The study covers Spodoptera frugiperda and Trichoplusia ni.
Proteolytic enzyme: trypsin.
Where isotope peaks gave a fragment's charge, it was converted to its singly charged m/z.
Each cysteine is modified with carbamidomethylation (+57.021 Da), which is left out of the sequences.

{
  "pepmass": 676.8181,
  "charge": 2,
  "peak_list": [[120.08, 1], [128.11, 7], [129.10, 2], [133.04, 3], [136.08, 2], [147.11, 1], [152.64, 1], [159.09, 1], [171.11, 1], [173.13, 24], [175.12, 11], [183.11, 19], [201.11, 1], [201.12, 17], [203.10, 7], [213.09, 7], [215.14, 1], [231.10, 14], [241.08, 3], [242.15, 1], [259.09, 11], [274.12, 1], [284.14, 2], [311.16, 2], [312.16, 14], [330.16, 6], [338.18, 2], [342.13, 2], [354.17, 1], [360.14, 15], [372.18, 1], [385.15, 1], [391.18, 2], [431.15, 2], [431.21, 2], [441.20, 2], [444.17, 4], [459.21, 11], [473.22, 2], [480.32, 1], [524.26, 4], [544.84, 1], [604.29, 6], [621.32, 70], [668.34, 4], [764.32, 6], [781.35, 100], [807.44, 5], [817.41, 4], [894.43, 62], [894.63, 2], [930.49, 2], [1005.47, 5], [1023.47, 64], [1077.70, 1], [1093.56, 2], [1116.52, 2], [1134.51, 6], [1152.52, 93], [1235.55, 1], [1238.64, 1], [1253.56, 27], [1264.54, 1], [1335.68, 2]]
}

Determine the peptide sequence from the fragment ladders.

The precursor ion at m/z 676.8181 carries charge 2+, so its neutral mass is 1351.622 Da.

Reading from the C-terminal end, the y series starts at water plus a proton (19.018):
y1 175.12: +156.10 = R
y2 338.18: +163.06 = Y
y3 524.26: +186.08 = W
y4 621.32: +97.06 = P
y5 781.35: +160.03 = C(+57.02)
y6 894.43: +113.08 = L/I
y7 1023.47: +129.04 = E
y8 1152.52: +129.05 = E
y9 1253.56: +101.04 = T
From the final y ion to the full peptide (MH+): 99.07 = V

Here is the b series, read from the N-terminus and starting from a proton (1.007):
b2 201.12: +200.11 = a gap consistent with L/I + S, or T + V
b3 330.16: +129.04 = E
b4 459.21: +129.05 = E

For the matched peptide, VTEEICPWYR, the calculated mass is 1351.623 Da. Note that the steps do not separate L from I.

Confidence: 0.99
Fragment assignments: {"immonium C(cam)": 133.04, "immonium Y": 136.08, "immonium W": 159.09, "a2": 173.13, "y1": 175.12, "b2-H2O": 183.11, "b2": 201.12, "TE-CO internal": 203.10, "TE-H2O internal": 213.09, "TE internal": 231.10, "EE-H2O internal": 241.08, "EE internal": 259.09, "IC internal": 274.12, "PW internal": 284.14, "b3-H2O": 312.16, "b3": 330.16, "y2": 338.18, "TEE-H2O internal": 342.13, "EEI-H2O internal": 354.17, "TEE internal": 360.14, "EEI internal": 372.18, "y5++": 391.18, "a4": 431.21, "b4-H2O": 441.20, "CPW internal": 444.17, "b4": 459.21, "TEEI internal": 473.22, "y3": 524.26, "y4-NH3": 604.29, "y4": 621.32, "y5-NH3": 764.32, "y5": 781.35, "y6": 894.43, "y7-H2O": 1005.47, "y7": 1023.47, "y8-H2O": 1134.51, "y8": 1152.52, "y9-H2O": 1235.55, "y9": 1253.56}